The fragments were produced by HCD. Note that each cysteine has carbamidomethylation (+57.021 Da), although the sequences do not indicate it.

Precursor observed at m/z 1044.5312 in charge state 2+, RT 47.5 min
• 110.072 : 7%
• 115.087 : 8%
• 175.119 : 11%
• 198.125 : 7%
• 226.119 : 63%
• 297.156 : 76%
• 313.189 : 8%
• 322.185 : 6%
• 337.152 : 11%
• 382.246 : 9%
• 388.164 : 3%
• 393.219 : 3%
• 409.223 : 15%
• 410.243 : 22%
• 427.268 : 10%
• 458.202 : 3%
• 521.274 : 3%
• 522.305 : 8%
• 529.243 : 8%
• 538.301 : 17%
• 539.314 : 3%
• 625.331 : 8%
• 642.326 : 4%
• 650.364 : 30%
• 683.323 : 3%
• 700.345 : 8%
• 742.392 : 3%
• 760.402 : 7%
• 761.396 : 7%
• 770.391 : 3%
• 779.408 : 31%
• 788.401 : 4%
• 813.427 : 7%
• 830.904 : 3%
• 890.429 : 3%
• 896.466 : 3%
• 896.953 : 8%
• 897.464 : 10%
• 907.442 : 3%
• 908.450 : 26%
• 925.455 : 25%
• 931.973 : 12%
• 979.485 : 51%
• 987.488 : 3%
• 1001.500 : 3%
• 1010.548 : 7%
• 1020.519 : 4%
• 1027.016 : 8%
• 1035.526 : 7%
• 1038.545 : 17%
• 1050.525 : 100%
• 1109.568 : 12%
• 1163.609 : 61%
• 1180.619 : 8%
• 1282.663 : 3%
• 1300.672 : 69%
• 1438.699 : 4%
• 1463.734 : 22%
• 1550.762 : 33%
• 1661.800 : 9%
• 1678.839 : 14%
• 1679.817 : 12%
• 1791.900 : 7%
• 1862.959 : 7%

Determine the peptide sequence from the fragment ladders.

Neutral precursor mass: 2087.048 Da, from m/z 1044.5312 at charge 2+.

y ions in order from the C-terminus, measured from water plus a proton (19.018):
y1 175.119: +156.101 = R
y2 322.185: +147.066 = F
y3 409.223: +87.038 = S
y4 522.305: +113.082 = L/I
y5 650.364: +128.059 = Q
y6 779.408: +129.044 = E
y7 908.450: +129.042 = E
y8 979.485: +71.035 = A
y9 1050.525: +71.040 = A
y10 1163.609: +113.084 = L/I
y11 1300.672: +137.063 = H
y12 1463.734: +163.062 = Y
y13 1550.762: +87.028 = S
y14 1678.839: +128.077 = Q
y16 1862.959: +184.120 = a mass that would fit A + L/I
MH+ exceeds the last y ion by 225.10, corresponding to a mass that would fit P + Q

The b series is read from the N-terminus and starts from a proton (1.007):
b2 226.119: +225.112 = a mass that would fit P + Q
b3 297.156: +71.037 = A
b4 410.243: +113.087 = L/I
b5 538.301: +128.058 = Q
b6 625.331: +87.030 = S
b7 788.401: +163.070 = Y
b8 925.455: +137.054 = H
b9 1038.545: +113.090 = L/I
b10 1109.568: +71.023 = A
b11 1180.619: +71.051 = A
b13 1438.699: +258.080 = a mass that would fit E + E

These steps get as far as <gap 225.112>ALQSYHLAAEEQLSFR, leaving the gaps open. L stands for leucine or isoleucine, which have the same mass.

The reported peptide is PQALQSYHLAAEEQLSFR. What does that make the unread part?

225.112 = PQ (calculated 225.111)
Whole peptide: calculated 2087.044 Da, measured 2087.048.

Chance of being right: 0.99
Interpreted peaks: {"y9": 1050.525, "b3": 297.156, "y11": 1300.672, "b2": 226.119, "y10": 1163.609, "y8": 979.485, "y13": 1550.762, "y6": 779.408, "y5": 650.364, "y7": 908.450, "b8": 925.455, "y12": 1463.734, "b4": 410.243, "b9": 1038.545, "b5": 538.301, "y3": 409.223, "y14": 1678.839, "b10": 1109.568, "y16²⁺": 931.973, "y1": 175.119, "a8": 897.464, "a4": 382.246, "b11": 1180.619, "b6": 625.331, "y4": 522.305, "QAL internal": 313.189, "y6-H2O": 761.396, "y16": 1862.959, "precursor-H2O²⁺": 1035.526, "a7": 760.402, "a2": 198.125, "a9": 1010.548, "y15": 1791.900, "imm. H": 110.072, "y2": 322.185, "y11-NH3²⁺": 642.326, "b13": 1438.699, "b7": 788.401, "b9-H2O": 1020.519, "y17-NH3²⁺": 987.488, "b8-H2O": 907.442, "y15²⁺": 896.466, "b4-NH3": 393.219, "b5-NH3": 521.274, "y11-H2O": 1282.663, "y7-H2O": 890.429, "b7-H2O": 770.391, "y14-H2O²⁺": 830.904, "SYH internal": 388.164}